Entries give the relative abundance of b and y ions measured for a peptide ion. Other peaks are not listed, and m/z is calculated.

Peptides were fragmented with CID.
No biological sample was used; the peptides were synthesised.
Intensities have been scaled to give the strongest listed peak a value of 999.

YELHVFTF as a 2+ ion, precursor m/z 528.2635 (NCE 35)
> (166.09,509) y(1)
> (267.13,470) y(2)
> (293.11,150) b(2)
> (325.67,20) y(5)(2+)
> (382.21,20) y(6)(2+)
> (395.20,20) b(6)(2+)
> (406.20,30) b(3)
> (414.20,220) y(3)
> (445.72,749) b(7)(2+)
> (446.73,270) y(7)(2+)
> (513.27,130) y(4)
> (543.26,110) b(4)
> (642.32,220) b(5)
> (650.33,70) y(5)
> (763.41,340) y(6)
> (789.39,639) b(6)
> (890.44,999) b(7)
> (892.46,30) y(7)

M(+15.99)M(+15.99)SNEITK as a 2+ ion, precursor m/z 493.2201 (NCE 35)
> (147.11,91) y(1)
> (248.16,454) y(2)
> (295.08,318) b(2)
> (361.24,182) y(3)
> (604.33,227) y(5)
> (625.20,182) b(5)
> (691.36,999) y(6)
> (738.28,136) b(6)
> (838.40,227) y(7)
> (839.33,272) b(7)

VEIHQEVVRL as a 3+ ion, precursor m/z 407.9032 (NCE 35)
> (132.10,120) y(1)
> (229.12,190) b(2)
> (288.20,130) y(2)
> (308.19,10) y(5)(2+)
> (342.20,380) b(3)
> (368.68,30) b(6)(2+)
> (372.22,400) y(6)(2+)
> (387.27,50) y(3)
> (440.75,60) y(7)(2+)
> (479.26,20) b(4)
> (486.34,30) y(4)
> (497.30,999) y(8)(2+)
> (545.80,80) b(9)(2+)
> (561.82,340) y(9)(2+)
> (615.38,20) y(5)
> (743.44,20) y(6)

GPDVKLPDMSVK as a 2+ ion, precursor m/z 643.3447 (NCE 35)
> (246.18,38) y(2)
> (270.11,367) b(3)
> (333.21,38) y(3)
> (354.21,13) b(7)(2+)
> (369.18,278) b(4)
> (459.26,63) y(8)(2+)
> (464.25,809) y(4)
> (497.27,126) b(5)
> (508.79,455) y(9)(2+)
> (566.31,228) y(10)(2+)
> (570.29,51) b(11)(2+)
> (579.28,63) y(5)
> (610.36,582) b(6)
> (614.83,152) y(11)(2+)
> (676.33,911) y(6)
> (707.41,13) b(7)
> (789.42,999) y(7)
> (822.44,582) b(8)
> (917.51,797) y(8)
> (953.48,63) b(9)
> (1016.58,202) y(9)
> (1040.51,101) b(10)
> (1131.61,76) y(10)
> (1139.58,240) b(11)